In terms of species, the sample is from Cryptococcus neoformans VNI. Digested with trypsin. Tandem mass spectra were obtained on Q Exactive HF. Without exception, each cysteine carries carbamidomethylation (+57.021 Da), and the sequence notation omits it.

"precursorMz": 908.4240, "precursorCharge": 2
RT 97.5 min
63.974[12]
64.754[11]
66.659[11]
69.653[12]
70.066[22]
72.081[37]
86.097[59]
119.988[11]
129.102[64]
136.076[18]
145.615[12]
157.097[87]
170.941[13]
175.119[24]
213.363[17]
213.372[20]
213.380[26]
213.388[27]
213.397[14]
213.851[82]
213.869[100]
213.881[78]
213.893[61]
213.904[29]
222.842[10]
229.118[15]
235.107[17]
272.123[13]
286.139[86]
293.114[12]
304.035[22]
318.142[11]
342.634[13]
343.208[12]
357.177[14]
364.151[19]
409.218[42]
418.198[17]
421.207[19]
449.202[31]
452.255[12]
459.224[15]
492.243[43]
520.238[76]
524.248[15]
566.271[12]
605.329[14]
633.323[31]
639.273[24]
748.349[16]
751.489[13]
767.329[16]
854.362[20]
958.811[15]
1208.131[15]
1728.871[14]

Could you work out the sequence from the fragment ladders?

A precursor at m/z 908.4240 with charge 2+ means a neutral mass of 1814.833 Da.

y-ion series, C-terminus onward, starting at 19.018 (water plus a proton):
y1 175.119: +156.101 = R
y3 409.218: +234.099 = perhaps A + Y, or F + S, or H + P (order unknown)
y4 524.248: +115.030 = D
y5 639.273: +115.025 = D
y6 767.329: +128.056 = Q
y7 854.362: +87.033 = S
From the last y ion to the whole peptide (MH+): 961.48 = an open gap

b series (read from the N-terminus; start 1.007, a proton):
b(n) 157.097: +156.090 = perhaps R, or G + V (order unknown)
b(n) 286.139: +129.042 = E
b(n) 449.202: +163.063 = Y
b(n) 520.238: +71.036 = A
b(n) 633.323: +113.085 = L/I
b(n) 748.349: +115.026 = D

Between the cleavages of b 748.349 and y 854.362, by the precursor mass: 214.14 = perhaps L/I + T (order unknown)

Putting the steps together: <gap 156.090>EYALD<gap 214.14>SQDD<gap 234.099>R. This is not a full sequence. Leu and Ile weigh the same, so both are written L.

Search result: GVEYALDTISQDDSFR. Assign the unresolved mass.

156.090 Da is GV, whose residues add up to 156.090.
214.14 Da is TI, whose residues add up to 214.132.
234.099 Da is SF, whose residues add up to 234.100.
The whole peptide comes to 1814.832 Da, against 1814.833 measured.

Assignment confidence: 99%
Fragment matches:
V immonium	72.081
L/I immonium	86.097
a(2)	129.102
Y immonium	136.076
b(2)	157.097
y(1)	175.119
int(VE)	229.118
int(YA)	235.107
b(3)	286.139
int(EY)	293.114
int(EYA)	364.151
y(3)	409.218
a(4)	421.207
b(4)	449.202
a(5)	492.243
b(5)	520.238
y(4)	524.248
a(6)	605.329
b(6)	633.323
y(5)	639.273
b(7)	748.349
y(6)	767.329
y(7)	854.362